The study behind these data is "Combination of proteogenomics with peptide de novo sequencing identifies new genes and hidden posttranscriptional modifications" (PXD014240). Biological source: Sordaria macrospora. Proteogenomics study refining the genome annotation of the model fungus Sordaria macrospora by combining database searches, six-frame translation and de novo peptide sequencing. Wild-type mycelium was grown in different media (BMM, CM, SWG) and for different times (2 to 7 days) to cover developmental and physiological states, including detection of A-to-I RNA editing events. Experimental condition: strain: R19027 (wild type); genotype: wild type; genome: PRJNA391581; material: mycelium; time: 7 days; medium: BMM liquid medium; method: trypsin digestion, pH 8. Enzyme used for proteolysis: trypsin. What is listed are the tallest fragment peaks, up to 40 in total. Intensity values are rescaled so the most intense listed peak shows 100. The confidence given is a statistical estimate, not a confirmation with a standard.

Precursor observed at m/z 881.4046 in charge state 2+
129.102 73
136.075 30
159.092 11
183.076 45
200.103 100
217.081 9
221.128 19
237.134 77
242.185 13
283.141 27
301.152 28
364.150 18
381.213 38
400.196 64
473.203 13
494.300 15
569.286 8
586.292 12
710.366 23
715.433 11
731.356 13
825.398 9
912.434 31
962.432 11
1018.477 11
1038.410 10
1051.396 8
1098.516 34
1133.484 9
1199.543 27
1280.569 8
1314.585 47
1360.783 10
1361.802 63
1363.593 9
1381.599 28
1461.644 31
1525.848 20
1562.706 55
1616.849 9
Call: AQTFDTWSDSELKAY, probability 99%
Elemental formula: C79H112N18O28; Share of listed intensity explained: 58%; Bond coverage: 10 of 14; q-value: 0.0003; Source protein: MSC1 protein (SMACR_07332, A0A8S8ZCX6); Taxon: Sordaria macrospora; Precursor neutral mass: 1760.795 Da; Cleavage: one end was not made by the enzyme; Stretches of unproven order: A1-Q2, S10-E11, K13-Y15
Fragment ions:
381.213 y3
494.300 y4
710.366 y6
825.398 y7
912.434 y8
1098.516 y9
1199.543 y10
1314.585 y11
1461.644 y12
1562.706 y13
200.103 b2
301.152 b3
1381.599 b12
183.076 b2-NH3
283.141 b3-H2O
1363.593 b12-H2O
217.081 internal DT
242.185 internal LK
364.150 internal TFD
136.075 Y immonium
159.092 W immonium